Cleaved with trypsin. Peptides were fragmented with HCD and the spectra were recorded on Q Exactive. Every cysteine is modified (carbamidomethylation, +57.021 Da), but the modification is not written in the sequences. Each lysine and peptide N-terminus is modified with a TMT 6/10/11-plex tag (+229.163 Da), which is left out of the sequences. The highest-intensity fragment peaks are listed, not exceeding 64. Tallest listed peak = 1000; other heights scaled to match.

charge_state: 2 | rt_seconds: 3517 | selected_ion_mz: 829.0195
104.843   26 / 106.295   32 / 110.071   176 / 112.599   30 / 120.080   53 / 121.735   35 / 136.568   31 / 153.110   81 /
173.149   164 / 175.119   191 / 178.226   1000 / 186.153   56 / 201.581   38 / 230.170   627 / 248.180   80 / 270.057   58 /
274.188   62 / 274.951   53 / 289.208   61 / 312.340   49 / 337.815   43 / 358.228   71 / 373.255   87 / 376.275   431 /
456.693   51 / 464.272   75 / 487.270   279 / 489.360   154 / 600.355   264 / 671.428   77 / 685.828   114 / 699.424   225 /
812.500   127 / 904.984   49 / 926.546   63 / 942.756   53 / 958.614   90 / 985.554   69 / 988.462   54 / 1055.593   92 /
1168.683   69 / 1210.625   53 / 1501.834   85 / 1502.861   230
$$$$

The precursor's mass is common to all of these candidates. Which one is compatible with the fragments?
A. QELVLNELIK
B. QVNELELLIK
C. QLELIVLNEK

A, QELVLNELIK.

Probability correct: 99%
Fragment assignments: {"376.28": "y_1", "489.36": "y_2", "958.61": "y_6", "358.23": "b_1", "487.27": "b_2", "600.36": "b_3", "699.42": "b_4", "812.50": "b_5", "926.55": "b_6", "1055.59": "b_7", "1168.68": "b_8", "671.43": "a_4", "230.17": "tag ion"}